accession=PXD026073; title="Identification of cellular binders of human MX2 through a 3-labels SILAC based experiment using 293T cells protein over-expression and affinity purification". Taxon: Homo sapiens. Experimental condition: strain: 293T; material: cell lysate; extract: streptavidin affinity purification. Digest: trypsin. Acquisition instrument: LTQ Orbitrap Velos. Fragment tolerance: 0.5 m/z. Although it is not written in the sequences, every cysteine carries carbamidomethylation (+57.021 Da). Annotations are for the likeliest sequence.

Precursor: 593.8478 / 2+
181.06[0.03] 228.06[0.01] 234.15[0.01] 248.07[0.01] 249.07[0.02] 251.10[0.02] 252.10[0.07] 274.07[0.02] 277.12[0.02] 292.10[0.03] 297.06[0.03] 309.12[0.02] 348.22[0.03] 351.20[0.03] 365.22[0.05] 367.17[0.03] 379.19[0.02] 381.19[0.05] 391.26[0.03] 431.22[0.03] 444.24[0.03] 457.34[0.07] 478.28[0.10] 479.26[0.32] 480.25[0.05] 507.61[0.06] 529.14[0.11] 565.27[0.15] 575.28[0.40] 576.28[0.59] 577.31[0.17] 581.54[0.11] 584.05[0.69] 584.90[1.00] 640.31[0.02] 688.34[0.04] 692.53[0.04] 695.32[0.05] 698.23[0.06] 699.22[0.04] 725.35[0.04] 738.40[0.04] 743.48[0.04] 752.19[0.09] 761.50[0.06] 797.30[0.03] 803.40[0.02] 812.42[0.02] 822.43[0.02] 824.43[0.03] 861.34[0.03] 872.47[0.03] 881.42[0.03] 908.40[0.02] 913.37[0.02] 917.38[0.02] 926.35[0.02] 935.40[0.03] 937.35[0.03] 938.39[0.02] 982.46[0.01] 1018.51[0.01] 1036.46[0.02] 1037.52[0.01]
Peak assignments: 584.90 (precursor-18^2); 576.28 (b5-18 or y5-17); 529.14 (y9^2); 478.28 (y4); 252.10 (y2); 365.22 (y3); 725.35 (y6); 444.24 (b4-18); 872.47 (y7); 935.40 (b8); 297.06 (b3-18); 348.22 (y3-17); 1036.46 (b9); 1037.52 (b9+i)
Peptide call: EGQFK[+4.0251]DIITK[+4.0251] 0.99
Mass error: -2.9 ppm
Explained intensity: 40%
Backbone bonds with an ion: 7 of 9
Stretches of unproven order: G2-Q3, K5-D6